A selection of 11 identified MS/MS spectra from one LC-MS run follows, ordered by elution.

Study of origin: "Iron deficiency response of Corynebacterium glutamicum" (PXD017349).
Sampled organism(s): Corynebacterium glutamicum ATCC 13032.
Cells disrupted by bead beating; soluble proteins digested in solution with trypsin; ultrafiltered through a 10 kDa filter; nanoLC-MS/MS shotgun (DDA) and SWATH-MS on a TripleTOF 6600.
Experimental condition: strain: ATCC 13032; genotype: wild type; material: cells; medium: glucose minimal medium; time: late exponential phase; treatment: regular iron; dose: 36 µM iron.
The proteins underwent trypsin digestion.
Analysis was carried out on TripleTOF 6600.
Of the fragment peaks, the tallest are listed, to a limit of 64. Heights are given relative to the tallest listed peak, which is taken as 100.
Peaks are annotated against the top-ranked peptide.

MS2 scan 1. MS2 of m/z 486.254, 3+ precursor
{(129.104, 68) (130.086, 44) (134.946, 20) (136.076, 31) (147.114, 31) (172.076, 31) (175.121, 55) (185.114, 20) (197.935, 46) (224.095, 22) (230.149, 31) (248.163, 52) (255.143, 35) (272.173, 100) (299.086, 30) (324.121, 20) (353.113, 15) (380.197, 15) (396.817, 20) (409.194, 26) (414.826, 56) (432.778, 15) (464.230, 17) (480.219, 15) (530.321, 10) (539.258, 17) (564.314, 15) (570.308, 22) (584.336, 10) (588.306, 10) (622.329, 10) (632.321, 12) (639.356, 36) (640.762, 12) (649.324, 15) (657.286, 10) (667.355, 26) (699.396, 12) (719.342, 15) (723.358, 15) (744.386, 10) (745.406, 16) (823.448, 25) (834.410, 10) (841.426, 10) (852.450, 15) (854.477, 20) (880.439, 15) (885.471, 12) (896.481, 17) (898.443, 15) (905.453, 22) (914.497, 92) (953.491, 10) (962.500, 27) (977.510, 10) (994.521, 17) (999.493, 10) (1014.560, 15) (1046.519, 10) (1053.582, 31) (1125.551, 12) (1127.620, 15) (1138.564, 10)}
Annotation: 914.50 [y9], 129.10 [y1-H2O], 248.16 [y2], 130.09 [y1-NH3], 147.11 [y1], 230.15 [y2-H2O], 1053.58 [y11-NH3], 896.48 [y9-H2O], 564.31 [y12++], 1127.62 [y12], 588.31 [y6], 744.39 [y7]
What it could be:
1. AGSNGGVGLRGPGETK (strong, 90%)
Calculated monoisotopic mass: 1455.7430 Da; Explained intensity: 27%; Bonds covered: 6 of 15; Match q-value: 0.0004; Order taken from the database: A1-N4, G5-V7, G8-L9, G11-E14

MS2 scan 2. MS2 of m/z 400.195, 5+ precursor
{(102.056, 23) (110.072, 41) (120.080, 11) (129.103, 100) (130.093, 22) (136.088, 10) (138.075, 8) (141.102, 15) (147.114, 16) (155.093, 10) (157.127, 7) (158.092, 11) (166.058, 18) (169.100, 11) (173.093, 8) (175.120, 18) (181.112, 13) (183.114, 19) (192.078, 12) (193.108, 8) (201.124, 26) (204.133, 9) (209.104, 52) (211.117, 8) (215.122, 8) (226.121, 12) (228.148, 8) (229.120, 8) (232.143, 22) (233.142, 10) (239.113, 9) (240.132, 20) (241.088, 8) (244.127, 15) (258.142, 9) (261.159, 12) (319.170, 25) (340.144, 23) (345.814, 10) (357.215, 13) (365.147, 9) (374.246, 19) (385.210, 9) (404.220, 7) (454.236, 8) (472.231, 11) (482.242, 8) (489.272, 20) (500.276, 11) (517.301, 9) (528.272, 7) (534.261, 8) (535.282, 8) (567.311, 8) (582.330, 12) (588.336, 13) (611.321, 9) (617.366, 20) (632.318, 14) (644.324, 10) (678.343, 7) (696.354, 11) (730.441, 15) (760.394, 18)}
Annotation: 209.10 [b2], 110.07 [imm(H)], 319.17 [y3], 340.14 [b3], 102.06 [imm(E)], 232.14 [y2], 175.12 [y1], 181.11 [a2], 158.09 [y1-NH3], 534.26 [y6]
What it could be:
1. AHMEEDTGKLTHLGGTSGR (strong, 90%)
Calculated monoisotopic mass: 1995.9432 Da; Explained intensity: 25%; Bonds covered: 6 of 18; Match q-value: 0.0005; Order taken from the database: A1-H2, E4-L13, G14-T16

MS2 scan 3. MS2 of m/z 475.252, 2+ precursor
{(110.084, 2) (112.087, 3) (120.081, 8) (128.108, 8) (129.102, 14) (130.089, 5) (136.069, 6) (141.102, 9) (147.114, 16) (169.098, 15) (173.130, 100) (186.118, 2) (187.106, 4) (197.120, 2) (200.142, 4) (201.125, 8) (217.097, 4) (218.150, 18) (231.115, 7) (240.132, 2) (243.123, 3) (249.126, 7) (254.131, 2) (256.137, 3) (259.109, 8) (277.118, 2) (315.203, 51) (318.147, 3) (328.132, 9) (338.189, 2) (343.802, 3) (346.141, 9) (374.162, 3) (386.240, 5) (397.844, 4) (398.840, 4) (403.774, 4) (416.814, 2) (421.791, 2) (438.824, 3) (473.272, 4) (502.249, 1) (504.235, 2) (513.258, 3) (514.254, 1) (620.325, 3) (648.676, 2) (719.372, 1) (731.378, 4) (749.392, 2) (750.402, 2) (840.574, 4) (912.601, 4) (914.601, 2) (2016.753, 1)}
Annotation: 173.13 [a2], 315.20 [y3], 218.15 [y2], 147.11 [y1], 169.10 [int. AP], 129.10 [y1-H2O], 141.10 [int. AP-CO], 201.13 [b2], 120.08 [imm(F)], 259.11 [int. EF-H2O], 249.13 [int. EF-CO], 130.09 [y1-NH3], 386.24 [y4], 473.27 [y5], 731.38 [y7-H2O], 277.12 [int. EF], 749.39 [y7]
What it could be:
1. SIEFSAPAK (very strong, 99%)
Calculated monoisotopic mass: 948.4916 Da; Explained intensity: 69%; Bonds covered: 6 of 8; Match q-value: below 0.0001; Order taken from the database: S1-I2, E3-F4

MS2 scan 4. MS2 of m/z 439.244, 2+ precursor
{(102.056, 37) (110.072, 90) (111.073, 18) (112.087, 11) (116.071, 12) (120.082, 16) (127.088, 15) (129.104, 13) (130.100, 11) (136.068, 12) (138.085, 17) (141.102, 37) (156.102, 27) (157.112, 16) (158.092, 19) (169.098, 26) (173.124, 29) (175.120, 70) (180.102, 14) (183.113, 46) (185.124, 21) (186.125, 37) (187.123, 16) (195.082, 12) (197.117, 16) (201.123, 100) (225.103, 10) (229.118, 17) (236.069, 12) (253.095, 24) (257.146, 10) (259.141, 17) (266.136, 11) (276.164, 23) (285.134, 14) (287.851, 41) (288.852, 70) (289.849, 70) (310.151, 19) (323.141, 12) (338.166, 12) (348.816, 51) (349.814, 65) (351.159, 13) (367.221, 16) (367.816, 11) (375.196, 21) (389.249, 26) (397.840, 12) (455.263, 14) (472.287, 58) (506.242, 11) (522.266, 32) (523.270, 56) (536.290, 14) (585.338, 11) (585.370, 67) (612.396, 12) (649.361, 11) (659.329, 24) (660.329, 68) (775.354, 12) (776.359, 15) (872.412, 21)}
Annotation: 201.12 [a2], 175.12 [y1], 585.37 [y5-CH4SO], 472.29 [y4-CH4SO], 102.06 [a1], 389.25 [y3], 276.16 [y2], 158.09 [y1-NH3], 229.12 [b2], 259.14 [y2-NH3], 536.29 [y4], 649.36 [y5], 112.09 [imm(R-NH3)]
What it could be:
1. EVLM(+15.99)LTR (very strong, 98%)
Calculated monoisotopic mass: 876.4739 Da; Explained intensity: 27%; Bonds covered: 5 of 6; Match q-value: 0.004; Order taken from the database: E1-V2

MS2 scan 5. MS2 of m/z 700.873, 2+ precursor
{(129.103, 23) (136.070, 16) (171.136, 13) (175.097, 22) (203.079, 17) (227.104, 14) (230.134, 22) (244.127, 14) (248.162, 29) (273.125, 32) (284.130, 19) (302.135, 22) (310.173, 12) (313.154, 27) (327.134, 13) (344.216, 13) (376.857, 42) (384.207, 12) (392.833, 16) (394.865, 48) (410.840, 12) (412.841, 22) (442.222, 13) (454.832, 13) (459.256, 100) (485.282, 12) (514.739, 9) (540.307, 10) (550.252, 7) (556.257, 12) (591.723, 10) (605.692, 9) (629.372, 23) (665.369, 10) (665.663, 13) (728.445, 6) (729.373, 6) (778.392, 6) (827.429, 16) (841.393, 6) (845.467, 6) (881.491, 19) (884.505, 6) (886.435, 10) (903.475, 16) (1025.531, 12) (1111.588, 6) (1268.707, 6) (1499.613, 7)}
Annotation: 459.26 [y4], 248.16 [y2], 129.10 [y1-H2O], 629.37 [y6], 302.14 [b3], 284.13 [b3-H2O], 442.22 [y4-NH3], 540.31 [y5-H2O], 1268.71 [y13-NH3]
What it could be:
1. DSVSGQVVAVPNTK (strong, 90%)
Calculated monoisotopic mass: 1399.7307 Da; Explained intensity: 29%; Bonds covered: 4 of 13; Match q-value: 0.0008; Order taken from the database: D1-V3, S4-V8, A9-V10, P11-N12, T13-K14

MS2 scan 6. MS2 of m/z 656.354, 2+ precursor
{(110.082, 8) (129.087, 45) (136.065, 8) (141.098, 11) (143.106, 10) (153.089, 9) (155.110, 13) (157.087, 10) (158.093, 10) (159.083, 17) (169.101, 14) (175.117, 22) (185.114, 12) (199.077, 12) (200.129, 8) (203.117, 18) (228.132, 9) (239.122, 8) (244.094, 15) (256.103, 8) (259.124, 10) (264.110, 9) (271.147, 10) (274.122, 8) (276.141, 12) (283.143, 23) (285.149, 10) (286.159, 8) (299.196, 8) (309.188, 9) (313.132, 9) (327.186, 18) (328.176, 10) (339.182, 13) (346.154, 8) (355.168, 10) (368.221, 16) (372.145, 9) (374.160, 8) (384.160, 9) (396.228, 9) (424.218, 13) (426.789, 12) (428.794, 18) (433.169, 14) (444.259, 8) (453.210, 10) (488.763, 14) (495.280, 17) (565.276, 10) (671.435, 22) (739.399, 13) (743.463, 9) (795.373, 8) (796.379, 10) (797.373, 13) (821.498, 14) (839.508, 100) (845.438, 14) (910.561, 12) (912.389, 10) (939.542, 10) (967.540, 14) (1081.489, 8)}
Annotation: 839.51 [y9], 175.12 [y1], 244.09 [b3], 910.56 [y10], 158.09 [y1-NH3]
What it could be:
1. AGDTGAPAGGLVLGR (strong, 90%)
Calculated monoisotopic mass: 1310.6943 Da; Explained intensity: 18%; Bonds covered: 4 of 14; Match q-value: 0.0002; Order taken from the database: A1-D3, T4-G5, P7-G14

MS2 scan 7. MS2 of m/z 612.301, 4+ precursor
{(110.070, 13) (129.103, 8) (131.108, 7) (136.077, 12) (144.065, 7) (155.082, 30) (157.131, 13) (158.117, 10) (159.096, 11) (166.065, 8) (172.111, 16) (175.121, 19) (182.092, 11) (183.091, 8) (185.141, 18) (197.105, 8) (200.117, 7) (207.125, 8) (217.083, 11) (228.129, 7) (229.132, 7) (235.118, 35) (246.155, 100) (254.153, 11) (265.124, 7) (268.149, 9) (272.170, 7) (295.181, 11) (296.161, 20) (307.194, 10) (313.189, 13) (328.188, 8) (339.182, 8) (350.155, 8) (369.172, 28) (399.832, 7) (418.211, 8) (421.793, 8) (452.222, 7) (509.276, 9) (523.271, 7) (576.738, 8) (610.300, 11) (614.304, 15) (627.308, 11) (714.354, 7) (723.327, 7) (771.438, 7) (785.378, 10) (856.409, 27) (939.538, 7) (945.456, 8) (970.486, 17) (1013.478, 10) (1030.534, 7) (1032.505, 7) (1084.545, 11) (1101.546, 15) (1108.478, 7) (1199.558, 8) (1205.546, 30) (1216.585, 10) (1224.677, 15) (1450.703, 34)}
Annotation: 246.16 [y2], 1450.70 [y14], 296.16 [b3-NH3], 175.12 [y1], 172.11 [a2], 614.30 [y6-NH3], 1101.55 [y11], 313.19 [b3], 110.07 [imm(H)], 1084.55 [y11-NH3], 182.09 [b2-H2O], 295.18 [b3-H2O], 254.15 [int. PGV], 1216.59 [y12], 1013.48 [y10-NH3], 509.28 [b5-H2O], 328.19 [int. LVD], 418.21 [y4], 1199.56 [y12-NH3], 1030.53 [y10], 229.13 [y2-NH3]
What it could be:
1. QALVDTPGVDPHDAGGWVGRGDAR (strong, 90%)
Calculated monoisotopic mass: 2445.1785 Da; Explained intensity: 42%; Bonds covered: 8 of 23; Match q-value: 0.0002; Order taken from the database: Q1-L3, V4-D10, P11-H12, G15-R20, G21-D22

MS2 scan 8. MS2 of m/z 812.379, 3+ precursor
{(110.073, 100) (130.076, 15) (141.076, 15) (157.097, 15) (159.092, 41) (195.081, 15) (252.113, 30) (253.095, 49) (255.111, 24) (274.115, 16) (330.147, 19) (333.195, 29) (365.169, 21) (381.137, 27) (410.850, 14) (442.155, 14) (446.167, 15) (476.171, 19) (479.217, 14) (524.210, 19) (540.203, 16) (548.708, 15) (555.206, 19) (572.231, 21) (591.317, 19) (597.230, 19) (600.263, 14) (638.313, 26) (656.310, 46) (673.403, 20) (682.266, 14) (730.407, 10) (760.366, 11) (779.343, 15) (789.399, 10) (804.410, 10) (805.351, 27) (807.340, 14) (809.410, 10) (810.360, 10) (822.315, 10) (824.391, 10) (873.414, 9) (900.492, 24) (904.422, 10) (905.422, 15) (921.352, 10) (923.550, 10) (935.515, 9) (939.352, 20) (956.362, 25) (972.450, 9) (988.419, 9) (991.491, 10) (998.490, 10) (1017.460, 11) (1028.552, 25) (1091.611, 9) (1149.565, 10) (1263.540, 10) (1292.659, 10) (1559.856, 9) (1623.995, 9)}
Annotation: 110.07 [imm(H)], 253.10 [b2], 159.09 [imm(W)], 333.20 [y2], 956.36 [b9], 673.40 [y5], 939.35 [b9-NH3], 524.21 [b5-H2O], 923.55 [y7]
What it could be:
1. HDTSTNANDPNESELHNLLWK (strong, 90%)
Calculated monoisotopic mass: 2434.1149 Da; Explained intensity: 27%; Bonds covered: 5 of 20; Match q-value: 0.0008; Order taken from the database: H1-D2, T3-D9, P10-E14, L15-H16, N17-L19, W20-K21

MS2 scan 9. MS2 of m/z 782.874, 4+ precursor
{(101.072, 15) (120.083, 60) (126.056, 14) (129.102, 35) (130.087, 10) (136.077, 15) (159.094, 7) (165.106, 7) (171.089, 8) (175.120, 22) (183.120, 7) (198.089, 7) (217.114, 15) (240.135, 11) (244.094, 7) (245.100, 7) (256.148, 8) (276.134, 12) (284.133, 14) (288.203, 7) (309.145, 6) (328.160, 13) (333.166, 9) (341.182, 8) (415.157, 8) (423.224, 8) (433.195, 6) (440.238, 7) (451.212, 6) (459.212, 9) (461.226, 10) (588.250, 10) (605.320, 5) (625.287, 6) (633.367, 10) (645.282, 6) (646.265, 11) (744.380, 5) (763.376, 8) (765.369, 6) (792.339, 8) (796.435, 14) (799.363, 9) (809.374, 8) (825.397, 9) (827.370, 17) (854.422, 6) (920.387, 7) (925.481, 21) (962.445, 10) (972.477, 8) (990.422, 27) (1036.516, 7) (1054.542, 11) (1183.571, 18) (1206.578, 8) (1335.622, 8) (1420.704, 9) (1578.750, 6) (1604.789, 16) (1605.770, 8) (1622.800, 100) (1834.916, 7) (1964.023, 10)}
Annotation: 1622.80 [y12], 120.08 [imm(F)], 175.12 [y1], 925.48 [y7], 1183.57 [y9], 827.37 [int. PWREEE], 1604.79 [y12-H2O], 101.07 [a1], 136.08 [imm(Y)], 796.44 [y6], 276.13 [int. FQ], 588.25 [b5-H2O], 633.37 [y5], 792.34 [b7-H2O], 1605.77 [y12-NH3], 341.18 [int. KPD], 763.38 [y11++], 198.09 [b2-H2O], 244.09 [int. NE], 920.39 [b8-H2O], 288.20 [y2], 440.24 [int. PWR], 159.09 [imm(W)], 1036.52 [y8-H2O]
What it could be:
1. QSFNEGFQVEKPDPWREEEYPFTIR (strong, 90%)
Calculated monoisotopic mass: 3127.4676 Da; Explained intensity: 51%; Bonds covered: 8 of 24; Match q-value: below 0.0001; Order taken from the database: Q1-D13, W15-R16, P21-T23

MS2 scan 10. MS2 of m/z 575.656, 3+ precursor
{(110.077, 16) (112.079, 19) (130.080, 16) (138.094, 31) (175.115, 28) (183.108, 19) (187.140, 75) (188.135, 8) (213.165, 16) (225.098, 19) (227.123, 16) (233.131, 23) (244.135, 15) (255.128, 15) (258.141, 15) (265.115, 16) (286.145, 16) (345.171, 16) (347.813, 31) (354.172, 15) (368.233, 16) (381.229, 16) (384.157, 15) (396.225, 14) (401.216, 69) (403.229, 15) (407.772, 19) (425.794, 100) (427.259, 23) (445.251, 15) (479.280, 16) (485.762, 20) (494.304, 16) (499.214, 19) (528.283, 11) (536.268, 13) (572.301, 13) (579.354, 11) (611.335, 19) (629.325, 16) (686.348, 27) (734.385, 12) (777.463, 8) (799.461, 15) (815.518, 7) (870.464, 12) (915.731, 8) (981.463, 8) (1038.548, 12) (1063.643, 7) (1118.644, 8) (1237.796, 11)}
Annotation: 401.22 [y3], 686.35 [y6], 499.21 [y4-NH3], 629.33 [b7], 870.46 [y8]
What it could be:
1. TISGAAQLLALGIDPER (strong, 90%)
Calculated monoisotopic mass: 1723.9468 Da; Explained intensity: 14%; Bonds covered: 4 of 16; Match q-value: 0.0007; Order taken from the database: T1-Q7, A10-L11, G12-D14, P15-R17

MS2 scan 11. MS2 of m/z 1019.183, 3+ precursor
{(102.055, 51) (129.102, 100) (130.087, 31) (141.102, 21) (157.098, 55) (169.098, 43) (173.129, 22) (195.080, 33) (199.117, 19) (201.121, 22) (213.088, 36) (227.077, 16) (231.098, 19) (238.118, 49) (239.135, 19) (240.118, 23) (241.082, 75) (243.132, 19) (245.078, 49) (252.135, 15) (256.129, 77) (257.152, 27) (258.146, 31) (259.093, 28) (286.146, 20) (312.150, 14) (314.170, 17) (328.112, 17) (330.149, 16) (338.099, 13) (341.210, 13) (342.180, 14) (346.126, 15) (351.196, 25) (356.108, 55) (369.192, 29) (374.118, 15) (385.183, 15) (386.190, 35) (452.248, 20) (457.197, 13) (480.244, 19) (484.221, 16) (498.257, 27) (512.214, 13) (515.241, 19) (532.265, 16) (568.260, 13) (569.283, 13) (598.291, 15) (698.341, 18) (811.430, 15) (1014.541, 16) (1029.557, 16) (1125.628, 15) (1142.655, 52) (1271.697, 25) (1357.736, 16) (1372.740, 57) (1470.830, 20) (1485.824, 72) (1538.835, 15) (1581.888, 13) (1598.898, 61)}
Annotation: 129.10 [a2], 256.13 [int. PAS], 1485.82 [y12], 1598.90 [y13], 1372.74 [y11], 356.11 [int. EED-H2O], 157.10 [b2], 1142.66 [y9], 102.06 [imm(E)], 238.12 [int. PAS-H2O], 130.09 [y1-NH3], 258.15 [a3], 498.26 [int. PASIE], 1271.70 [y10], 515.24 [y4-NH3], 314.17 [int. IEA], 328.11 [int. DET-H2O], 532.27 [y4], 1029.56 [y8], 346.13 [int. DET], 374.12 [int. EED], 1125.63 [y9-NH3], 1581.89 [y13-NH3]
What it could be:
1. GVEEDETPASIEAELLTEIRDLLQEQK (strong, 90%)
Calculated monoisotopic mass: 3054.5245 Da; Explained intensity: 50%; Bonds covered: 8 of 26; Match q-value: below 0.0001; Order taken from the database: G1-V2, E3-E14, R20-L23, Q24-K27